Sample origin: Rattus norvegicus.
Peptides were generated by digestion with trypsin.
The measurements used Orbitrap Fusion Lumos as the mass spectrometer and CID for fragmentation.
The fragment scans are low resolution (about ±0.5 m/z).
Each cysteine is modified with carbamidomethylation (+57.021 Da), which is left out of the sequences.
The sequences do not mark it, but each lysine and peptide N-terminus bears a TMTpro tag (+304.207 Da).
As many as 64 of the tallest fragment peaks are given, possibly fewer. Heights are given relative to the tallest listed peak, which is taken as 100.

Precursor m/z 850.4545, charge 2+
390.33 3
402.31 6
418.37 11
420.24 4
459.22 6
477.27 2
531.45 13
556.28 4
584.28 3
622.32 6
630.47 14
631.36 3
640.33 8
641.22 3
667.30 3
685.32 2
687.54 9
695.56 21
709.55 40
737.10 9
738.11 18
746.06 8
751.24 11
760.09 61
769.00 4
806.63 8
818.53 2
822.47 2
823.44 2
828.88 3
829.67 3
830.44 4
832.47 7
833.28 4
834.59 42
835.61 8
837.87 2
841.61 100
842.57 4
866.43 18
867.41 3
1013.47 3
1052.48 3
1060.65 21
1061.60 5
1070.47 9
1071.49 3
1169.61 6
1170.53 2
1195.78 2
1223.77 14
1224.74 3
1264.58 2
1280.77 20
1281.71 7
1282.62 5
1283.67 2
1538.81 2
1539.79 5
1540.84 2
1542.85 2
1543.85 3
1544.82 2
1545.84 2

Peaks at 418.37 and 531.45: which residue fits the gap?
Spacing 113.08 -> leucine or isoleucine (L/I), residue mass 113.08.

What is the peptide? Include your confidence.
LIVGFPEYGHTY (firm)

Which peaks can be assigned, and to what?
a1 390.33, y3-H2O 402.31, b1 418.37, y3 420.24, y4-H2O 459.22, y4 477.27, b2 531.45, y5-H2O 622.32, b3 630.47, b3+i 631.36, y5 640.33, y5+i 641.22, b4 687.54, b10²⁺ 709.55, b11²⁺ 760.09, a5 806.63, b5 834.59, b5+i 835.61, parent-H2O²⁺ 841.61, y7 866.43, y7+i 867.41, y8 1013.47, y9-H2O 1052.48, b7 1060.65, b7+i 1061.60, y9 1070.47, y9+i 1071.49, y10 1169.61, y10+i 1170.53, a8 1195.78, b8 1223.77, b8+i 1224.74, y11-H2O 1264.58, b9 1280.77, b9+i 1281.71